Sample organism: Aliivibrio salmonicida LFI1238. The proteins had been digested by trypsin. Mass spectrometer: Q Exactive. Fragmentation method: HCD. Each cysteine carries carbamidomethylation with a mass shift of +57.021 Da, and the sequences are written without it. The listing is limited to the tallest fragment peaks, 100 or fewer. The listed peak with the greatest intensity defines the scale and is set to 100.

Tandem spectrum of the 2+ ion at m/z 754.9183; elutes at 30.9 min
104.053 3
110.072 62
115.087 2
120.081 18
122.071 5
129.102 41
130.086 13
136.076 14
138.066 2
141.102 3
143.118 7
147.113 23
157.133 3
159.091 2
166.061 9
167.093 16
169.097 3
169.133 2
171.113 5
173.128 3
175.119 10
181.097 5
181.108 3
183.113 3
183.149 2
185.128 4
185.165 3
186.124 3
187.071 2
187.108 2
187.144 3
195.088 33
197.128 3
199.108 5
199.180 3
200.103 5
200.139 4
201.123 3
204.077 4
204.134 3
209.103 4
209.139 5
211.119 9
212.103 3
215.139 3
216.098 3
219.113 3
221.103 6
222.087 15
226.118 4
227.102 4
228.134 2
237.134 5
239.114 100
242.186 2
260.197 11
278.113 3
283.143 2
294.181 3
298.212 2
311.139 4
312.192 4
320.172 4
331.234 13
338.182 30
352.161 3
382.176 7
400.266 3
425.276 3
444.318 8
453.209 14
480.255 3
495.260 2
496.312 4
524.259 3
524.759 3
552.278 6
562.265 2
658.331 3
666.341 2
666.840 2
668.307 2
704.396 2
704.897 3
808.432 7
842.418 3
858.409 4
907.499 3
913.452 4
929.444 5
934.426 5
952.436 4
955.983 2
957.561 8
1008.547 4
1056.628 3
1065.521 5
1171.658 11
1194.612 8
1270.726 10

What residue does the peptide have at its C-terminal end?
K = lysine.

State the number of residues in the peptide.
It contains 14 residues.

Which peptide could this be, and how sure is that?
THVDVSDPTLIALK, confident, 99%

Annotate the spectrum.
Imm-H 110.072 | y1-18 129.102 | y1-17 130.086 | y1 147.113 | int IA-28 157.133 | int VS-18 169.097 | int PT-28 171.113 | int PT-18 181.097 | int IA 185.128 | int VS 187.108 | int TL-28 187.144 | int TL-18 197.128 | int PT 199.108 | int HV-28 209.139 | a2 211.119 | int TL 215.139 | b2-18 221.103 | int HV 237.134 | b2 239.114 | y2-18 242.186 | y2 260.197 | int PTL-18 294.181 | int LIA 298.212 | int PTL 312.192 | b3-18 320.172 | y3 331.234 | b3 338.182 | int HVD 352.161 | int PTLI 425.276 | y4 444.318 | b4 453.209 | int PTLIA 496.312 | b10-18^2+ 524.259 | b10-18^2+ M+1 524.759 | b5 552.278 | y13^2+ 704.396 | y13^2+ M+1 704.897 | b9-18 934.426 | b9 952.436 | y9 957.561 | y10 1056.628 | b10 1065.521 | y11 1171.658 | y12 1270.726

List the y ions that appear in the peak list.
y1, y2, y3, y4, y9, y10, y11, y12 and y13.

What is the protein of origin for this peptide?
Cytosine deaminase (codA, B6ENH3), residues 119 to 132.

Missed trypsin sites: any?
Count: 0.